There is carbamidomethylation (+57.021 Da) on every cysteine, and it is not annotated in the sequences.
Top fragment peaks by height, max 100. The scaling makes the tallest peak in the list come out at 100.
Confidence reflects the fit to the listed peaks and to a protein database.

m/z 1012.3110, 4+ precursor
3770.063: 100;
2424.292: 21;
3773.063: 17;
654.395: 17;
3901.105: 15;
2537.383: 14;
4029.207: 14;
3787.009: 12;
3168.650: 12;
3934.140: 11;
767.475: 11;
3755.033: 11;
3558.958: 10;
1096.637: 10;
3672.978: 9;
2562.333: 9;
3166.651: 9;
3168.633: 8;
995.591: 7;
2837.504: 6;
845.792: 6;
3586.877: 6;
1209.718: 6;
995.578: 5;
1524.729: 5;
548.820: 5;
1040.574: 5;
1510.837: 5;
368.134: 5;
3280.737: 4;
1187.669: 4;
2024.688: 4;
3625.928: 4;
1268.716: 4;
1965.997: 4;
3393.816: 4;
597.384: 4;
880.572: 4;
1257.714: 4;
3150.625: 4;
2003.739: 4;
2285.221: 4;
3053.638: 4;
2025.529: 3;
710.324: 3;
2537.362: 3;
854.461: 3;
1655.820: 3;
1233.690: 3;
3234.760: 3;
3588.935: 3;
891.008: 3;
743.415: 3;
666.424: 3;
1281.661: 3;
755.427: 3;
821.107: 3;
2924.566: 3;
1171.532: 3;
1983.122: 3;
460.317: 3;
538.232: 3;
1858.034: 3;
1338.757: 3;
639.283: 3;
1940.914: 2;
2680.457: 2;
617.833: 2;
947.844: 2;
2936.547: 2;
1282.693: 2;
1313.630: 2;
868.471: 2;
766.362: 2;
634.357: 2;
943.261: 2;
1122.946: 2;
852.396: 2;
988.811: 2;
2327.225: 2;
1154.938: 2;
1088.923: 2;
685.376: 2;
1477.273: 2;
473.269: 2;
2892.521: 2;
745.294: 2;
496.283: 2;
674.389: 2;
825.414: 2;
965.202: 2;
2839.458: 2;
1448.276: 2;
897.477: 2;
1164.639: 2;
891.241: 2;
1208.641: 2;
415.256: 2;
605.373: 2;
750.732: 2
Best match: IYPNPVKDLLNIELPHKVNDFTFEITDLLGHSLIK
P(correct): 0.99
Modifications: none; Error: +5.4 ppm; Share of listed intensity explained: 50%; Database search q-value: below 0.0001; Order not fixed by the main ion series: I1-Y2, P5-K7, D8-L9, I12-E13, H16-T22, G30-H31, S32-L33, I34-K35
Assignments:
y4	460.317
y10(2+)	548.820
y11(2+)	605.373
b11(2+)	634.357
y6	654.395
y13(2+)	743.415
b13(2+)	755.427
y7	767.475
b22(3+)	854.461
y8	880.572
y25(3+)	965.202
y9	995.591
b9	1040.574
y10	1096.637
y11	1209.718
y12	1338.757
y20	2327.225
y21	2424.292
y22	2537.383
b24	2837.504
b27	3166.651
y28	3234.760
y31	3558.958
b31	3586.877
y32	3672.978
y33	3770.063
b33	3787.009

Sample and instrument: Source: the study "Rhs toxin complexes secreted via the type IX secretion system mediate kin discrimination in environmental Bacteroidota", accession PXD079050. The sample was sourced from Chryseobacterium nematophagum. The sample: material: culture supernatant (secreted proteins); genotype: wild type; time: overnight culture; extract: TCA precipitation. The peptides come from proteins digested with trypsin. Acquired on timsTOF HT.